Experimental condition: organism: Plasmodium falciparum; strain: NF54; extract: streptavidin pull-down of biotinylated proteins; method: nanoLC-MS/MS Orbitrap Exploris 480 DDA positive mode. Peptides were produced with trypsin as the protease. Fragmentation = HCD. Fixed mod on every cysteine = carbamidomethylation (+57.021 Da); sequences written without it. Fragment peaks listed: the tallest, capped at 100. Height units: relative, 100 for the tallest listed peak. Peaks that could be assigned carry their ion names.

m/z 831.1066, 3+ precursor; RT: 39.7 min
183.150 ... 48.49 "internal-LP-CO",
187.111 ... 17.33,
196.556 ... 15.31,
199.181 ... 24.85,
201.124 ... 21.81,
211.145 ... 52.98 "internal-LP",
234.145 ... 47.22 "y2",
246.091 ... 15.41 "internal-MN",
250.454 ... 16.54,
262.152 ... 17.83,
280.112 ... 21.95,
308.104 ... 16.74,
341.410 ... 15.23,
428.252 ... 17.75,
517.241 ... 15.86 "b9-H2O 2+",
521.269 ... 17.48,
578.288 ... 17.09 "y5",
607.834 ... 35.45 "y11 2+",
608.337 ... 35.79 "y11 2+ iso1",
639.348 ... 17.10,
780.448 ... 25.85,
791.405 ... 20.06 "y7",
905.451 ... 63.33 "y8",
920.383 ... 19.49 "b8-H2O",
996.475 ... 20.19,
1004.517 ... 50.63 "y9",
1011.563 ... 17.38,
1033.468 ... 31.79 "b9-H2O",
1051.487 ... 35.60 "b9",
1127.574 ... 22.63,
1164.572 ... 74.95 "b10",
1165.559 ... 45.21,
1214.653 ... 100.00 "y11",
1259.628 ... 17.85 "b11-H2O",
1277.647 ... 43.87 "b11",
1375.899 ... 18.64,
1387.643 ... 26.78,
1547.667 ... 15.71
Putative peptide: EEQNQAHTILLPLVNNVMNVSK (highly likely, 90%)
PTMs: none
Chemical formula: C107H179N31O35S
Calculated monoisotopic mass: 2490.2901 Da
Error: +3.2 ppm
Matched intensity: 64%
Bonds covered: 8 of 21
Precursor neutral mass: 2490.298 Da
Order taken from the database: E1-I9, P12-L13, N16-V17, M18-V20, S21-K22